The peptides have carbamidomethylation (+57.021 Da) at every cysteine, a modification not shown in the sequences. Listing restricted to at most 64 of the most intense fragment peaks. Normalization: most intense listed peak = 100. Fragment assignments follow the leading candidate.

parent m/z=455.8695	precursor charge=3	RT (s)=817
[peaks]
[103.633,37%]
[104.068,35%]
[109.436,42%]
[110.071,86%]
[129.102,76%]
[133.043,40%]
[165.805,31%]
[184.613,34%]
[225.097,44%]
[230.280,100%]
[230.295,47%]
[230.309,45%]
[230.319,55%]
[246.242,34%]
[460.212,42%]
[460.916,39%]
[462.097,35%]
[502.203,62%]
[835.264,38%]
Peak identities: 225.097 [b2 +SH]; 502.203 [b4 +YN]; 460.212 [y4-NH3]; 110.071 [imm H]; 133.043 [imm C(cam)]
Suggested sequence: SHYNINCNSTR - weak

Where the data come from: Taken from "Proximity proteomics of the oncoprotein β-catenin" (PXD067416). Sample source (organism): Homo sapiens. The sample: strain: HEK293T; material: cells, streptavidin pull-down of biotinylated proteins; treatment: biotin; dose: 500 µM biotin; time: 0.5 h biotin labelling; medium: DMEM with 10% fetal bovine serum. Proteolysis was carried out with trypsin. Mass spectrometer: LTQ Orbitrap Velos. Fragmentation method: HCD.